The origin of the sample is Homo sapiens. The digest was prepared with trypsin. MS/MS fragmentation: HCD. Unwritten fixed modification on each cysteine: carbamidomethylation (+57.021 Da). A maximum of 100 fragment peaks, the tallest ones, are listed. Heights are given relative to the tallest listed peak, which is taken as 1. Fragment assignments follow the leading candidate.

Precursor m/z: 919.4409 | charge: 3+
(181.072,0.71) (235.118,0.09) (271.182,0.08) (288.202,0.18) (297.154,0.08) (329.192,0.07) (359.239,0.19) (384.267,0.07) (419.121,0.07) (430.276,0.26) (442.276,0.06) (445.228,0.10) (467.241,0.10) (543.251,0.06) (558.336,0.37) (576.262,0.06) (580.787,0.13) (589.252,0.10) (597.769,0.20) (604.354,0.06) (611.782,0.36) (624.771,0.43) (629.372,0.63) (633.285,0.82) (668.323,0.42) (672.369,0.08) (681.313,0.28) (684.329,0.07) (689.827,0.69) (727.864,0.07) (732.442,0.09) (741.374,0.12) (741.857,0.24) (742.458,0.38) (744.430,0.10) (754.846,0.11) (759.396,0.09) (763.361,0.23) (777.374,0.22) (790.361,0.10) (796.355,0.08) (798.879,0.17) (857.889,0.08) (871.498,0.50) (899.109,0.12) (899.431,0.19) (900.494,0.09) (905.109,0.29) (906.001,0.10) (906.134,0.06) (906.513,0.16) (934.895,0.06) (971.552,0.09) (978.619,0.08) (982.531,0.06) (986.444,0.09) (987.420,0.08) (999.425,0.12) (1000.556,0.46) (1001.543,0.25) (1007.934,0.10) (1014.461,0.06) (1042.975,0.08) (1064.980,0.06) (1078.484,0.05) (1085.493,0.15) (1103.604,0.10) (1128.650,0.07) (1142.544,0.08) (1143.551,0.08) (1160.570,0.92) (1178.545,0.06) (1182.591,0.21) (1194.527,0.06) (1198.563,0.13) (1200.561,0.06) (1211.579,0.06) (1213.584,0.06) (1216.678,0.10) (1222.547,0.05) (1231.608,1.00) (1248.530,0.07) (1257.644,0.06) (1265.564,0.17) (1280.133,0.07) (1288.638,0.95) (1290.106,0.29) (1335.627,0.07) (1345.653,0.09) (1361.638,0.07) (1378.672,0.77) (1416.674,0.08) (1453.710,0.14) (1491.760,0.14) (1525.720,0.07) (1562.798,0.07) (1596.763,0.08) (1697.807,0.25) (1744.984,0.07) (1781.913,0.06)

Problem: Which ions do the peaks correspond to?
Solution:
m/z 181.07: b1+
m/z 288.20: y2+
m/z 359.24: y3+
m/z 419.12: internal-CEE
m/z 430.28: y4+
m/z 558.34: y5+
m/z 580.79: y10++
m/z 589.25: b5-NH3+
m/z 597.77: b11++
m/z 624.77: b12-NH3++
m/z 629.37: y6+
m/z 633.29: b12++
m/z 681.31: b13-NH3++
m/z 689.83: b13++
m/z 742.46: y7+
m/z 754.85: b14-NH3++
m/z 763.36: b14++
m/z 790.36: b15-NH3++
m/z 798.88: b15++
m/z 871.50: y8+
m/z 934.90: b17-NH3++
m/z 982.53: y9-H2O+
m/z 999.43: b18-NH3++
m/z 1007.93: b18++
m/z 1143.55: y10-NH3+
m/z 1160.57: y10+
m/z 1182.59: y22++
m/z 1194.53: b11+
m/z 1231.61: y11+
m/z 1248.53: b12-NH3+
m/z 1265.56: b12+
m/z 1288.64: y24++
m/z 1491.76: y13+
m/z 1525.72: b14+
m/z 1562.80: y14+
m/z 1596.76: b15+

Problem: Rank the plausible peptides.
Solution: (+43.01)-HPDGRPTGDAFALFACEELAQAALR - 0.99

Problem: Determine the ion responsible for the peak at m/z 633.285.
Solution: The peak at m/z 633.285 is b12++: the first 12 residues (HPDGRPTGDAFA), charge 2+.